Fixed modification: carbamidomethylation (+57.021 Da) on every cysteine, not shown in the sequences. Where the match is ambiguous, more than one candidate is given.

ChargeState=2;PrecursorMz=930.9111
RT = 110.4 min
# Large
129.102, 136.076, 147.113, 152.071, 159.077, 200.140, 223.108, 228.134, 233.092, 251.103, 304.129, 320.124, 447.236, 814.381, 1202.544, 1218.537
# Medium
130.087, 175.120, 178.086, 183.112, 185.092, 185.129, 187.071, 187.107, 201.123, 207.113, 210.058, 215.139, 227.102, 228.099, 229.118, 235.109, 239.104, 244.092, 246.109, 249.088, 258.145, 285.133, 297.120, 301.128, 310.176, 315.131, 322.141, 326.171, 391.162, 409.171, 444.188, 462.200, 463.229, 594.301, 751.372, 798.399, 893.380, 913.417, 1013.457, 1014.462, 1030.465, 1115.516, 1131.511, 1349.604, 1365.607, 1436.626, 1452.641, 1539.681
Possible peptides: unassigned
Measured neutral mass: 1859.808 Da

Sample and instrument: Organisms in this study: Caenorhabditis elegans and Homo sapiens. For digestion, trypsin was used. For these measurements the instrument was Q Exactive HF and fragmentation was done by HCD.